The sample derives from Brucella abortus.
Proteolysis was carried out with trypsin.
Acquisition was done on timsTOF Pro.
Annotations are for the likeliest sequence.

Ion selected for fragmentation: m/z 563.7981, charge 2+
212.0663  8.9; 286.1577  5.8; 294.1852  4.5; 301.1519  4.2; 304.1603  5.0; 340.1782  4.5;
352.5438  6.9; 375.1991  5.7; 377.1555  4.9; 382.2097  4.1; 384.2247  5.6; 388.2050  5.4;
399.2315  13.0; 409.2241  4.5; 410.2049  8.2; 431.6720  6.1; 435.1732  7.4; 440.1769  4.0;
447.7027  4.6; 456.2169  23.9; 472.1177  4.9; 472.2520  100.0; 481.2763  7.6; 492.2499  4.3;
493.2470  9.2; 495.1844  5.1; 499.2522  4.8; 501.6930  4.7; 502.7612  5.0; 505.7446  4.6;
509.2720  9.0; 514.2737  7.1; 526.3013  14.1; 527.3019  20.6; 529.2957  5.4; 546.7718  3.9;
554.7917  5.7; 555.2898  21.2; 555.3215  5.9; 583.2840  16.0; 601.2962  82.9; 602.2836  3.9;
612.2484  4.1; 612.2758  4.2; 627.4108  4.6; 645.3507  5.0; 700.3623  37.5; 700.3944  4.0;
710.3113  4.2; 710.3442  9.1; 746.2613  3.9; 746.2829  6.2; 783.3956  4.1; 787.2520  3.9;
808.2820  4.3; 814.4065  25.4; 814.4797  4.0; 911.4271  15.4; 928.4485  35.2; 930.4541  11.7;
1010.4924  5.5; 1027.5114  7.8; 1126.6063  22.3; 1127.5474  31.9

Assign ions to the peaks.
304.1603 -> y(2); 375.1991 -> y(3); 472.2520 -> y(4); 601.2962 -> y(5); 301.1519 -> y(5) 2+; 700.3623 -> y(6); 814.4065 -> y(7); 928.4485 -> y(8); 1027.5114 -> y(9); 526.3013 -> b(5); 583.2840 -> y(5)-H2O; 911.4271 -> y(8)-NH3; 456.2169 -> y(8)-NH3 2+; 1010.4924 -> y(9)-NH3; 505.7446 -> y(9)-NH3 2+; 409.2241 -> b(4)-H2O; 410.2049 -> b(4)-NH3; 509.2720 -> b(5)-NH3; 554.7917 -> precursor-H2O 2+; 555.2898 -> precursor-NH3 2+

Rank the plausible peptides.
VVNNVEPAER
Posterior probability: 0.99

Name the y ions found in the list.
y2, y3, y4, y5, y6, y7, y8 and y9.